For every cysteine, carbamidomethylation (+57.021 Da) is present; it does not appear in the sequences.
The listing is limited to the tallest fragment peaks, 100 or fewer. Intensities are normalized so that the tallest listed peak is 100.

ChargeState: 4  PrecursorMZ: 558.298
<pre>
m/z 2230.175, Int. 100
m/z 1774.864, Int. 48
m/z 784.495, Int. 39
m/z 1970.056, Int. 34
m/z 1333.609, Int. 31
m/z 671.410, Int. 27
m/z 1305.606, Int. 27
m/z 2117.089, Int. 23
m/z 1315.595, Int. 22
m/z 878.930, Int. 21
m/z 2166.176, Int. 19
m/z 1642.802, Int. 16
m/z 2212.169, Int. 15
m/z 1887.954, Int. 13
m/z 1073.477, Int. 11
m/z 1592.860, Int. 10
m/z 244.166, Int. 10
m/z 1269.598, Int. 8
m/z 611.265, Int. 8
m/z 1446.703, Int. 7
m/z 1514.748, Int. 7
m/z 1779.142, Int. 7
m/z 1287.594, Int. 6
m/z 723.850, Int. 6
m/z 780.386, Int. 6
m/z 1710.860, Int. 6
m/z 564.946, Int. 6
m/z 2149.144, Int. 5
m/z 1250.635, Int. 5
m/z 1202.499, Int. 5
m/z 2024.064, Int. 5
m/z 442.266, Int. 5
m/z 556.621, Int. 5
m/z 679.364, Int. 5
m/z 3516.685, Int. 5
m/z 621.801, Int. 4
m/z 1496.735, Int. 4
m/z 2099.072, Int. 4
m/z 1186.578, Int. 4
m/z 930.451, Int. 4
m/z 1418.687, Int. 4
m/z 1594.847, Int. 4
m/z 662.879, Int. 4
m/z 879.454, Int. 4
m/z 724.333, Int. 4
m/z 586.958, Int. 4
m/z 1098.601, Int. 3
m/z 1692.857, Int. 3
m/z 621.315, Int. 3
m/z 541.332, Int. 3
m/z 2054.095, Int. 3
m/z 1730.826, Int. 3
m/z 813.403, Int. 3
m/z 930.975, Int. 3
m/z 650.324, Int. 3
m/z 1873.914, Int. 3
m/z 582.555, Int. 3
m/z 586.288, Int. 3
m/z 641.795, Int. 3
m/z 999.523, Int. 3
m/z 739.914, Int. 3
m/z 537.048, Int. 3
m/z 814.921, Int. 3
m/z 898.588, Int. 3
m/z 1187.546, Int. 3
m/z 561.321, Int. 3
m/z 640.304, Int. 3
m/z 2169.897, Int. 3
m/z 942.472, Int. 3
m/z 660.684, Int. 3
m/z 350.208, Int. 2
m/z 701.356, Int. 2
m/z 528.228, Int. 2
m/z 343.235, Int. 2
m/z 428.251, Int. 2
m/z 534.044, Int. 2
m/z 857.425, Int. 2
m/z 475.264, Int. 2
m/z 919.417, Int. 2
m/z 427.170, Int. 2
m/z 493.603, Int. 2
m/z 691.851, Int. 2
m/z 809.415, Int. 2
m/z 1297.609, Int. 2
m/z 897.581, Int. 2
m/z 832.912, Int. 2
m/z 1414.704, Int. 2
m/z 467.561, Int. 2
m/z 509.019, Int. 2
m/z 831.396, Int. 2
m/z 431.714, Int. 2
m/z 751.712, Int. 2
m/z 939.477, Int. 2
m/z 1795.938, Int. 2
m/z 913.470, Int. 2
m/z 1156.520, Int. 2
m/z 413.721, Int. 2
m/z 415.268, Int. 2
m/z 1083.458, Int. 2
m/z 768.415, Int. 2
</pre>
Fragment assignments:
- 244.166: y(2) +PK
- 343.235: y(3) +V
- 671.410: y(6) +TNI
- 784.495: y(7) +L
- 897.581: y(8) +I
- 739.914: y(13)^2
- 493.603: y(13)^3
- 768.415: y(14)^2 +G
- 1592.860: y(15) +G
- 1970.056: y(17) +K(hib)Y
- 2117.089: y(18) +M(ox)
- 475.264: b(3) +LM(ox)K(hib)
- 1333.609: b(11)
- 1446.703: b(12) +I
- 723.850: b(12)^2
- 780.386: b(13)^2 +L
- 1774.864: b(15) +TN
- 1887.954: b(16) +I
- 2099.072: y(18)-18
- 1269.598: b(11)-64
- 1315.595: b(11)-18
- 1642.802: b(14)-18
- 1710.860: b(15)-64
- 878.930: b(15)-18^2
- 1305.606: a(11)
- 1418.687: a(12)
- 2230.175: precursor
- 428.251: int(TNIV)
- 442.266: int(ILTN)
Best hit: LM(ox)K(hib)YGGHGYSHILTNIVPK (prob. 0.90)
PTMs: oxidation on M2 and hydroxyisobutyrylation on K3
Molecular formula: C102H160N26O28S
Species: Mus musculus
Measured neutral mass: 2229.163 Da
Order not shown by the fragments: H7-H11, T14-N15, P18-K19

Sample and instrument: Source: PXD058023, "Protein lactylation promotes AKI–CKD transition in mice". Species: Mus musculus. The sample: material: kidney. The proteins underwent trypsin digestion. MS/MS acquired on timsTOF Pro. Peaks come from MaxQuant's processed lists, in which most multiply charged fragments are given as 1+.